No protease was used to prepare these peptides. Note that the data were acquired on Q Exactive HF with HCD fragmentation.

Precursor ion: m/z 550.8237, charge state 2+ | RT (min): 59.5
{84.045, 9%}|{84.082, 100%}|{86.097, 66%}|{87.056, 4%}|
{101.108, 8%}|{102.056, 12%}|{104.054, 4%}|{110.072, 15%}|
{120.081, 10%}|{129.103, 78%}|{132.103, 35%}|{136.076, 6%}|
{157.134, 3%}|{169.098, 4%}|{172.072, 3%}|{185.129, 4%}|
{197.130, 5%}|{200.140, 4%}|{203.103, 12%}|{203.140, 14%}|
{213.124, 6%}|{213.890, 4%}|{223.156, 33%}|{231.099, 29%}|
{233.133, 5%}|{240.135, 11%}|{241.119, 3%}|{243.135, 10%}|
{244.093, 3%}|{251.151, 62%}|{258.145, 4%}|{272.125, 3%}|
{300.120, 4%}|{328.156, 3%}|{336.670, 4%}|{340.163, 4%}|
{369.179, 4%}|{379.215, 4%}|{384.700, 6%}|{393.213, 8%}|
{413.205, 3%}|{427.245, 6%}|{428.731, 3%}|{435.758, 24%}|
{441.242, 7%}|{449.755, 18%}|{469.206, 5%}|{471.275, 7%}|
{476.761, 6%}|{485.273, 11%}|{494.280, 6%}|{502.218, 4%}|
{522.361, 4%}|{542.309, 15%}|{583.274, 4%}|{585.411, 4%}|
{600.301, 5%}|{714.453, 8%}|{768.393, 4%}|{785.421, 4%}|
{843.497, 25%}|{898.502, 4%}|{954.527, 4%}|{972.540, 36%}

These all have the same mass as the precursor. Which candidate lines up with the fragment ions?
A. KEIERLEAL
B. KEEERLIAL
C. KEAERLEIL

Selected: B, KEEERLIAL. Tally of matched b and y ions: 8 for A, 13 for B and 6 for C.

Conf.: 0.99
Ion assignments:
84.045: immonium E-H2O
84.082: immonium K-NH3
86.097: immonium L/I
101.108: a1
102.056: immonium E
132.103: y1
185.129: y2-H2O
203.140: y2
240.135: b2-H2O
241.119: b2-NH3
258.145: b2
328.156: b5-NH3²⁺
336.670: b5²⁺
369.179: b3-H2O
384.700: b6-NH3²⁺
393.213: b6²⁺
441.242: b7-NH3²⁺
449.755: b7²⁺
476.761: b8-NH3²⁺
485.273: b8²⁺
542.309: prec-NH3²⁺
585.411: y5
714.453: y6
768.393: b6-NH3
785.421: b6
843.497: y7
898.502: b7
954.527: y8-H2O
972.540: y8